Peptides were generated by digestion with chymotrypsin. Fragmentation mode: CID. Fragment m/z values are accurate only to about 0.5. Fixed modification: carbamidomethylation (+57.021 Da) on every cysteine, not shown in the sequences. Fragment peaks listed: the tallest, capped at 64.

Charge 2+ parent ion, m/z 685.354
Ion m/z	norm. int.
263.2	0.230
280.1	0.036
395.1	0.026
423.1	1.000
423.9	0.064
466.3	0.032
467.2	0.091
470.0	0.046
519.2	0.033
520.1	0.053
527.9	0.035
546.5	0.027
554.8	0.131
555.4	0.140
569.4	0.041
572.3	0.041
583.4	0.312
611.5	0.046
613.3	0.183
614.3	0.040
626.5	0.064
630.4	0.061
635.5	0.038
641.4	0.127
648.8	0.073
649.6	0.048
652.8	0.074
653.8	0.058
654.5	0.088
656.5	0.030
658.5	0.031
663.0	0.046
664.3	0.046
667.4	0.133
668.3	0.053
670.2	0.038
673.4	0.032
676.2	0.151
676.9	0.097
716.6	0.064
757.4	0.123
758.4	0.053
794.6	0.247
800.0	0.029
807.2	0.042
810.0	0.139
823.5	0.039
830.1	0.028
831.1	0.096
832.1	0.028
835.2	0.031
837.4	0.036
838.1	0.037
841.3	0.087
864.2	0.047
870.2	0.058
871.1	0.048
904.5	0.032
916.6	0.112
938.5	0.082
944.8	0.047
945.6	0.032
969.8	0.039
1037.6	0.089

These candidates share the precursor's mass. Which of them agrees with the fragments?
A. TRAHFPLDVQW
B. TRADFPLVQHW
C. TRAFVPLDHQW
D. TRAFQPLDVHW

A, TRAHFPLDVQW. b and y ions matched in the spectrum: 10 for A, 3 for B, 4 for C and 1 for D.

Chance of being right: 0.99
Fragment ions:
- b4, 466.3
- b10++, 583.4
- b5, 613.3
- b5 M+1, 614.3
- precursor-H2O++, 676.2
- y6, 757.4
- y6 M+1, 758.4
- b7, 823.5
- y7, 904.5
- b8, 938.5
- b9, 1037.6